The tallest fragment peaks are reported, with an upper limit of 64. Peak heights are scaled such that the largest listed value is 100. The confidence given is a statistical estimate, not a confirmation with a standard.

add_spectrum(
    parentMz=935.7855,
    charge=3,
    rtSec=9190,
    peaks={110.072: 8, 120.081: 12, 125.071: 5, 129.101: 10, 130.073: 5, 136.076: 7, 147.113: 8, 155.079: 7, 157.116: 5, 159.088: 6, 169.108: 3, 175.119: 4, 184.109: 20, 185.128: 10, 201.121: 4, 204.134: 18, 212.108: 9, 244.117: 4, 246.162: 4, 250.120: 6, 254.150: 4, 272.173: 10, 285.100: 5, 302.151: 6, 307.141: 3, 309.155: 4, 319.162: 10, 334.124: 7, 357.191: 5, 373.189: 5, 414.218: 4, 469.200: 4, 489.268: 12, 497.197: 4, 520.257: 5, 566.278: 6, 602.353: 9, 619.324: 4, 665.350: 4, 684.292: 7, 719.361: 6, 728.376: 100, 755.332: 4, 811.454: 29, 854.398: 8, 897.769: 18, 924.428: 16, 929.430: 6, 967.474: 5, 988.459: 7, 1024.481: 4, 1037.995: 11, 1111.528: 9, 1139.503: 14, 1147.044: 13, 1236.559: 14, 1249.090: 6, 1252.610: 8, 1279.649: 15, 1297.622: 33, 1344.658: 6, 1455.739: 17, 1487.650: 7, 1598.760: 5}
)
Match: NPPGFAFVEFEDPRDAEDAVLGLDGK
Conf.: 90%
Mods: none; Monoisotopic mass: 2804.3293 Da; Precursor error: +1.9 ppm; Backbone bonds with an ion: 13 of 25; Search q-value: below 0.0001; Observed mass: 2804.335 Da; Stretches of unproven order: G4-F5, E9-D12, P13-V20, G22-L23
Explained peaks: 120.08 (immonium F); 129.10 (y1-H2O+); 147.11 (y1+); 155.08 (int PG); 184.11 (a2+); 204.13 (y2+); 302.15 (int PGF); 309.16 (b3+); 319.16 (y3+); 373.19 (int PGFA); 489.27 (y5+); 520.26 (int PGFAF); 566.28 (b6-H2O+); 602.35 (y6+); 619.32 (int PGFAFV); 684.29 (int PRDAED); 719.36 (y14-H2O++); 728.38 (y14++); 897.77 (y25+++); 988.46 (y18++); 1038.00 (y19++); 1111.53 (y20++); 1147.04 (y21++); 1249.09 (y23++); 1297.62 (y24++); 1455.74 (y14+)

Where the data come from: Taxon: Gallus gallus. Sample details: strain: specific-pathogen-free White Leghorn; material: spleen; time: 4 days post-infection. Protein cleavage by trypsin. Spectra were acquired on Q Exactive.